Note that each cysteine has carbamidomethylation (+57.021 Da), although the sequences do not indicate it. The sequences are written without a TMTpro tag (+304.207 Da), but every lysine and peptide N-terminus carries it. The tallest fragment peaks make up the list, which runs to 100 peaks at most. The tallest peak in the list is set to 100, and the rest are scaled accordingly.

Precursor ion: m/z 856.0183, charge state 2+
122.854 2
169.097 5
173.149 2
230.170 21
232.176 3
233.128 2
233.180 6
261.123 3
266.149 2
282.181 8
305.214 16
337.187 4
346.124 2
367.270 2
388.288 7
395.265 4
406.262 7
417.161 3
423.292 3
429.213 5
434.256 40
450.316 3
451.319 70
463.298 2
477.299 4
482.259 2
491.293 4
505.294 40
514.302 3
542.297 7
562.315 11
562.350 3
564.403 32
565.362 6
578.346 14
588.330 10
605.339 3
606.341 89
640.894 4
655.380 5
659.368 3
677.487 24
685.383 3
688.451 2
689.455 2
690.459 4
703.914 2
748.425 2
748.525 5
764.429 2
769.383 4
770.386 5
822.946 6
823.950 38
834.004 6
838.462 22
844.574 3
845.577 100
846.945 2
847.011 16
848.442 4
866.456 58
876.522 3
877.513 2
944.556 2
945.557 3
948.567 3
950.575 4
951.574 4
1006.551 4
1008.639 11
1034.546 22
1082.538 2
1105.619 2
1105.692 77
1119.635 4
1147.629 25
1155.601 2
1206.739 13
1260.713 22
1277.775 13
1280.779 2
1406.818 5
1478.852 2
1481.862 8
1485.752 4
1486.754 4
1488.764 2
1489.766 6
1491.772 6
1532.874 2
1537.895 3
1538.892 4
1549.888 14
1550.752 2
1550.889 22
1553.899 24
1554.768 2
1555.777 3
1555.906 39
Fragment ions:
ion	m/z
int(PA)	169.10
int(PY-CO)	233.13
int(PY)	261.12
int(PAL)	282.18
tag ion	305.21
int(PALI)	395.27
a1	406.26
y5++	423.29
int(PYPA)	429.21
b1	434.26
y1	451.32
a2	477.30
b2	505.29
int(PYPAL)	542.30
y2	564.40
a3	578.35
b3-H2O	588.33
b3	606.34
int(PYPALI)	655.38
y3	677.49
b4-H2O	685.38
y4	748.53
a5	838.46
y5	845.58
prec-H2O++	847.01
b5-H2O	848.44
b5	866.46
a7	1006.55
y6	1008.64
b7	1034.55
y7	1105.69
a8	1119.64
b8	1147.63
y8	1206.74
b9	1260.71
y9	1277.78
Peptide matches: {"EATPYPALIK": 0.99}
Explained intensity: 69%
Cleavages seen: 9 of 9
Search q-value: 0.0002
Taxon: Homo sapiens
Measured neutral mass: 1710.022 Da
Order taken from the database: none

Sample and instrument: Sample: Homo sapiens. The study asks how threonine and the tRNA t6A-modifying enzyme YRDC support elevated translation in glioblastoma stem cells. Proteomes of patient-derived glioblastoma stem cells grown in control or threonine-altered medium were compared using multiplexed TMTpro labelling. Conditions of this sample: strain: GSC456; material: glioblastoma stem cells; health: glioblastoma; fraction: 04. Proteins were proteolysed with trypsin. Acquisition details: instrument Orbitrap Fusion Lumos, fragmentation HCD.